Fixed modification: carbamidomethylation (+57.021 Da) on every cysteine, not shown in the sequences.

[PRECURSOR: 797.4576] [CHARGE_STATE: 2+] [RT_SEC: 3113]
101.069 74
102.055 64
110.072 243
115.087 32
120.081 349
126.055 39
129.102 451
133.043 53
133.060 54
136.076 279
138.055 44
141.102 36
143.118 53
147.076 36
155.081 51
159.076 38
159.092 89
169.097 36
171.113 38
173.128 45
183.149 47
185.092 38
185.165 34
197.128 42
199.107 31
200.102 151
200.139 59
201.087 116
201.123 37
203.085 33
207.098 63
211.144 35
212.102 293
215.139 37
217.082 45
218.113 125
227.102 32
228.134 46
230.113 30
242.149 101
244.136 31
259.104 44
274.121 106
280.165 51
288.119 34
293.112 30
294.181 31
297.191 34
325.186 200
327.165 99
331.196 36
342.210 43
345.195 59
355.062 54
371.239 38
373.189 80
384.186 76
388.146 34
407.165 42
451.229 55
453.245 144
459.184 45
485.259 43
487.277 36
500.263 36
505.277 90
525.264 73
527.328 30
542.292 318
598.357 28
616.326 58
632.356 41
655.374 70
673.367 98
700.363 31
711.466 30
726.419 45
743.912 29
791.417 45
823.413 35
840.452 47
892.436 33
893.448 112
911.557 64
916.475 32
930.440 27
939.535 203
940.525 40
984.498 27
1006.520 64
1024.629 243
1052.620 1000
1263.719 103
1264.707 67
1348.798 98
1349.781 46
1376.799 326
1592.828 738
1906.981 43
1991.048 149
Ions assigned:
m/z 218.113: y2
m/z 331.196: y3
m/z 542.292: y5
m/z 655.374: y6
m/z 527.328: b5
m/z 598.357: b6
m/z 726.419: b7
m/z 840.452: b9
m/z 939.535: b10
m/z 1052.620: b11
m/z 1263.719: b13
m/z 632.356: b13^2
m/z 1376.799: b14
m/z 200.102: y2-18
m/z 201.087: y2-17
m/z 525.264: y5-17
m/z 1024.629: a11
m/z 1348.798: a14
m/z 325.186: internal LPN
m/z 453.245: internal PNIQ
m/z 101.069: imm Q
Likeliest peptide: GRVTIAQGGVLPNIQA
Posterior probability: 0.99
Modifications: none
Molecular formula: C69H120N22O21
Mass error: +0.5 ppm
Bonds covered: 8 of 15
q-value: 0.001
Measured neutral mass: 1592.901 Da

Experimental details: Organism(s): Mus musculus. Sample conditions: extract: 80% acetonitrile supernatant, HLB solid phase extraction, reduced and alkylated peptides. No enzymatic digestion preceded the measurement of these peptides. Measurements were performed with Q Exactive as the instrument.